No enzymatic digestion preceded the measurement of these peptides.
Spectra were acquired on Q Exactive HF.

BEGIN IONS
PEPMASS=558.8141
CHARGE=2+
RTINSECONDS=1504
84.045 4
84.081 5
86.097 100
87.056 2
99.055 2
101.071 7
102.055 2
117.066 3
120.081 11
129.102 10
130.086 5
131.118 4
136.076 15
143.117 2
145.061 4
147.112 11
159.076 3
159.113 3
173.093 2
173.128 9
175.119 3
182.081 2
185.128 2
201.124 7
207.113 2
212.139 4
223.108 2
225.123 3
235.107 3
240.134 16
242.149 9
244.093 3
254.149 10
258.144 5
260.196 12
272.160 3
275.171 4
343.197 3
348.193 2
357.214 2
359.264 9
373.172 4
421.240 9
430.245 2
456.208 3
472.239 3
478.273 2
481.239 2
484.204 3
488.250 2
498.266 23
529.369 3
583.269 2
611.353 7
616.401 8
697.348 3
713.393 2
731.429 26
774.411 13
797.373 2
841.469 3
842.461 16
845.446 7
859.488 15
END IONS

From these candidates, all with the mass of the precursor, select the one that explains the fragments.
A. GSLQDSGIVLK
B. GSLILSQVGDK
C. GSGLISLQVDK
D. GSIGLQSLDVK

Option A. b and y ions matched in the spectrum: 10 for A, 5 for B, 2 for C and 5 for D.

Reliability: high
Assigned peaks:
| m/z | ion |
|---|---|
| 84.045 | Imm-Q-NH3 |
| 84.081 | Imm-K-NH3 |
| 86.097 | Imm-L/I |
| 101.071 | Imm-Q |
| 117.066 | a2 |
| 129.102 | y1-H2O |
| 130.086 | y1-NH3 |
| 145.061 | b2 |
| 147.112 | y1 |
| 173.128 | internal SL-CO |
| 201.124 | internal SL |
| 240.134 | b3-H2O |
| 242.149 | internal LQ |
| 244.093 | internal QD |
| 258.144 | b3 |
| 260.196 | y2 |
| 357.214 | y7-H2O++ |
| 359.264 | y3 |
| 373.172 | internal DSGI |
| 421.240 | y8-H2O++ |
| 430.245 | y8++ |
| 478.273 | y9-NH3++ |
| 484.204 | b5-NH3 |
| 529.369 | y5 |
| 616.401 | y6 |
| 731.429 | y7 |
| 841.469 | y8-H2O |
| 842.461 | y8-NH3 |
| 859.488 | y8 |